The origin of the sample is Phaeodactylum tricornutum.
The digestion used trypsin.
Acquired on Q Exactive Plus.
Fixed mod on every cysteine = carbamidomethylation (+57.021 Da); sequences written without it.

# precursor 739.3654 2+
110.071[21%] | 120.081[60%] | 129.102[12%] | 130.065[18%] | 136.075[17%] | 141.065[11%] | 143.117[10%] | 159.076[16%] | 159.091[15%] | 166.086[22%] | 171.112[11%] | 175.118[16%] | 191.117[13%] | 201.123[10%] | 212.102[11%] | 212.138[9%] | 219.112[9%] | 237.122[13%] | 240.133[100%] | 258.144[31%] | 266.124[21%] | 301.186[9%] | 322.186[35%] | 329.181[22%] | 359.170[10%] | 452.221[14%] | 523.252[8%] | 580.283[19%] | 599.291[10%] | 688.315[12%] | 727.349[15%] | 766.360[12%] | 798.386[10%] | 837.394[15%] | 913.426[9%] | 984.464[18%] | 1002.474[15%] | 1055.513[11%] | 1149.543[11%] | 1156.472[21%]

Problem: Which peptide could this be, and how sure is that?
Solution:
1) GTVAFGSGLHQWAF (confidence 99%)

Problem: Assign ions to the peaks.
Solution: 166.086 = y1 | 237.122 = y2 | 688.315 = y5 | 1002.474 = y9 | 1149.543 = y10 | 159.076 = b2 | 258.144 = b3 | 329.181 = b4 | 1055.513 = b11 | 219.112 = y2-H2O | 984.464 = y9-H2O | 141.065 = b2-H2O | 240.133 = b3-H2O | 301.186 = a4 | 143.117 = VA-CO internal | 171.112 = VA internal | 201.123 = TV internal | 266.124 = HQ internal | 110.071 = imm H | 120.081 = imm F | 159.091 = imm W

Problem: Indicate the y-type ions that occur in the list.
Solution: y1, y2, y5, y9 and y10.

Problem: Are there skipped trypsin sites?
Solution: No.